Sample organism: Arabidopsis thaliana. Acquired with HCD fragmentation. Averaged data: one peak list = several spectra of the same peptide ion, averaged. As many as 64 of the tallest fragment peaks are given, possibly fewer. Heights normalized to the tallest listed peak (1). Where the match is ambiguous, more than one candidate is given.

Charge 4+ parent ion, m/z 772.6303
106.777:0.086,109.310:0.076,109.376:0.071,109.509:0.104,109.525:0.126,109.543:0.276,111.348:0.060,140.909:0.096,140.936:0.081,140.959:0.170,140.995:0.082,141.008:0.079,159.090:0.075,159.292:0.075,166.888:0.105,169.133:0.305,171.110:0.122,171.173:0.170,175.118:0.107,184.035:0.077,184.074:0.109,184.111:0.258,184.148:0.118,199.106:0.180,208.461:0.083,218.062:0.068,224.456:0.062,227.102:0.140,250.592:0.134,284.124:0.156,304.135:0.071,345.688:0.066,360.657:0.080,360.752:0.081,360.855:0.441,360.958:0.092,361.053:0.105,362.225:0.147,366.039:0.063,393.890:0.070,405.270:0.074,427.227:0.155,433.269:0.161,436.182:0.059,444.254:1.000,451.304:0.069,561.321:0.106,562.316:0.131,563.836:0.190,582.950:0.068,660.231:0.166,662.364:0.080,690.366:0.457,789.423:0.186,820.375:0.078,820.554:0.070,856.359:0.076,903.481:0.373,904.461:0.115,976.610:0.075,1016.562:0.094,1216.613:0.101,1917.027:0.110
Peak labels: 175.118 (y1) | 444.254 (y4) | 820.375 (y7) | 1216.613 (y11) | 362.225 (b1) | 433.269 (b2) | 562.316 (b3) | 690.366 (b4) | 789.423 (b5) | 903.481 (b6) | 1016.562 (b7) | 427.227 (y4-17) | 405.270 (a2) | 662.364 (a4) | 284.124 (internal-PEG) | 660.231 (internal-PEGC(cam)TD)
Plausible peptides:
* (itraq8)-GAQ(deam)QVNLPVPEGC(cam)TDPVAENFDPTAR: 65%
* (itraq8)-GAQQ(deam)VNLPVPEGC(cam)TDPVAENFDPTAR: 25%
The site of the modification is ambiguous.
Taxon: Arabidopsis thaliana